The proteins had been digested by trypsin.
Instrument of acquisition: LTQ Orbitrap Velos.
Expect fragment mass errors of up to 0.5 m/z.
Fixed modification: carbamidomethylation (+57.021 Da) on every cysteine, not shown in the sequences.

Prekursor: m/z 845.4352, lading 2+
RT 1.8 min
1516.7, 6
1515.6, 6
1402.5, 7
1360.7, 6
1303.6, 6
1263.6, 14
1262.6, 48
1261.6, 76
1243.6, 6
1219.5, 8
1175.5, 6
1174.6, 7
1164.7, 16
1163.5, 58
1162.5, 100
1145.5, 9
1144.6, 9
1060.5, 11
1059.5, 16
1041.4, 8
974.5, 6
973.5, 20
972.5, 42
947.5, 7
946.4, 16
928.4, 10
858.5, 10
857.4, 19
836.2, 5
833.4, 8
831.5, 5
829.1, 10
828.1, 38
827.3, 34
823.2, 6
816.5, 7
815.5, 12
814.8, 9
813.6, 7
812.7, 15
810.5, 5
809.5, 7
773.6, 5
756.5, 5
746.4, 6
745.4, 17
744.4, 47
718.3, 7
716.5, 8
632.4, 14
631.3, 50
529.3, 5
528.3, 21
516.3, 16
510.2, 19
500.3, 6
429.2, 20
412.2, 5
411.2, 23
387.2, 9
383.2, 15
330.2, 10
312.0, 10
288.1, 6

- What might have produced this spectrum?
  EEAVVW(+3.99)DILDEVIR
Probability: 0.90

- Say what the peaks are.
  y2+ (288.1); b3-H2O+ (312.0); b3+ (330.2); y3+ (387.2); b4-H2O+ (411.2); b4+ (429.2); a5+ (500.3); b5-H2O+ (510.2); y4+ (516.3); b5+ (528.3); b5+ 13C (529.3); y5+ (631.3); y5+ 13C (632.4); y12++ (716.5); b6+ (718.3); y6+ (744.4); y6+ 13C (745.4); b7+ (833.4); y7+ (857.4); y7+ 13C (858.5); b8-H2O+ (928.4); b8+ (946.4); b8+ 13C (947.5); y8+ (972.5); y8+ 13C (973.5); b9-H2O+ (1041.4); b9+ (1059.5); b9+ 13C (1060.5); y9-H2O+ (1144.6); y9-NH3+ (1145.5); y9+ (1162.5); y9+ 13C (1163.5); b10+ (1174.6); y10-H2O+ (1243.6); y10+ (1261.6); y10+ 13C (1262.6); b11+ (1303.6); y11+ (1360.7); b12+ (1402.5); b13+ (1515.6); b13+ 13C (1516.7)

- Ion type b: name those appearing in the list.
  b3, b4, b5, b6, b7, b8, b9, b10, b11, b12 and b13.

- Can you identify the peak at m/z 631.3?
  Assignment for m/z 631.3: y5+, i.e. the last 5 residues (DEVIR), charge 1+.

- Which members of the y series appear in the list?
  y2, y3, y4, y5, y6, y7, y8, y9, y10, y11 and y12.